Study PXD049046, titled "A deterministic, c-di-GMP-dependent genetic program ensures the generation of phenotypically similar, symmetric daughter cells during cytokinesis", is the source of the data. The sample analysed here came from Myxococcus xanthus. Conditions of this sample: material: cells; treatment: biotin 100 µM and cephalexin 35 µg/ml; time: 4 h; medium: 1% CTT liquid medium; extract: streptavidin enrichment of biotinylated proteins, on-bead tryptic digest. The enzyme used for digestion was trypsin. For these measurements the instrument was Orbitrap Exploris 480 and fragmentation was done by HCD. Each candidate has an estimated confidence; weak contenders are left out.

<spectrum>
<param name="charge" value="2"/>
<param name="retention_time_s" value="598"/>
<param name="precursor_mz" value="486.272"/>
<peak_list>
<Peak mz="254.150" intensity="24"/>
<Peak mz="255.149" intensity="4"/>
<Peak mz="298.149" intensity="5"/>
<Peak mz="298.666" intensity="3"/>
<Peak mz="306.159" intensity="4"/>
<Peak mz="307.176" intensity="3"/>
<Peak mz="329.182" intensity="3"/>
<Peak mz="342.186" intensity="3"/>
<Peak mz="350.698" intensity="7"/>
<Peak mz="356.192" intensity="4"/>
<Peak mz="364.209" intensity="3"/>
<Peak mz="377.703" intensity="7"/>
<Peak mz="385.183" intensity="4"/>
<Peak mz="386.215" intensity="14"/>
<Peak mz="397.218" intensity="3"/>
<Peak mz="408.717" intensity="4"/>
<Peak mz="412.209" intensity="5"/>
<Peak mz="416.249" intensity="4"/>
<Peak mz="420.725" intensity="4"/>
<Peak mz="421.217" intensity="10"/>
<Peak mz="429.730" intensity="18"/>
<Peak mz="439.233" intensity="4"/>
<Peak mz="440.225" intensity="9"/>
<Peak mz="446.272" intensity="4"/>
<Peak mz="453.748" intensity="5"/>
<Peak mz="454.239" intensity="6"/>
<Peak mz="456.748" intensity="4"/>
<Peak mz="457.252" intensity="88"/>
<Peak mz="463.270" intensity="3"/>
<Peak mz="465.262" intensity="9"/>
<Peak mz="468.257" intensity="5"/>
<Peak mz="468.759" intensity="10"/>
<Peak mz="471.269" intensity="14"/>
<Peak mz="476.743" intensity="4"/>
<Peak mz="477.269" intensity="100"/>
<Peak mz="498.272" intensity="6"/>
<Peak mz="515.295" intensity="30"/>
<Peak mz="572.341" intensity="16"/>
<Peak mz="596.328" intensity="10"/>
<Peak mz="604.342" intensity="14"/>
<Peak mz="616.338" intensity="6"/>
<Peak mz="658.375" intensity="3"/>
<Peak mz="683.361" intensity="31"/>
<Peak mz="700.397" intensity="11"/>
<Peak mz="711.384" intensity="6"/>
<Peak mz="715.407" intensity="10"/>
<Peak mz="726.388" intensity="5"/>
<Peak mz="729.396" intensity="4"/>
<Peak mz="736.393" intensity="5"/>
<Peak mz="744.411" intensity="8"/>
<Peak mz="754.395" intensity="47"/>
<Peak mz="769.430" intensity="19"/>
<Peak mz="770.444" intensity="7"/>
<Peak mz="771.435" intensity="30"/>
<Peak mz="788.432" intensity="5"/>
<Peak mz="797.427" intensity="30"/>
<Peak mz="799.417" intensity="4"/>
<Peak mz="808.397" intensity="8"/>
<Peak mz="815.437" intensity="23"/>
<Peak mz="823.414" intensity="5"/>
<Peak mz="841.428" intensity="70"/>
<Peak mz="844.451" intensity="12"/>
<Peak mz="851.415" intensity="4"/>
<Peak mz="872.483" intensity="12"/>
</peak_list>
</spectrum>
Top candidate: LSASRPGGAR
P(correct): 99%
Other possibilities: n/a
Mods: none
Explained intensity: 69%
Source protein: TIGR00266 family protein (BHS09_02010, A0AAE6KQA6)
Protein positions: 238-247
Species: Myxococcus xanthus
Order taken from the database: P6-G8
Fragment assignments: 457.252: y5, 307.176: y6²⁺, 700.397: y7, 350.698: y7²⁺, 771.435: y8, 386.215: y8²⁺, 429.730: y9²⁺, 515.295: b5, 726.388: b8, 797.427: b9, 440.225: y5-NH3, 596.328: y6-NH3, 298.666: y6-NH3²⁺, 683.361: y7-NH3, 342.186: y7-NH3²⁺, 754.395: y8-NH3, 377.703: y8-NH3²⁺, 841.428: y9-NH3, 420.725: y9-H2O²⁺, 421.217: y9-NH3²⁺, 254.150: b3-H2O, 498.272: b5-NH3, 769.430: a9, 477.269: parent-H2O²⁺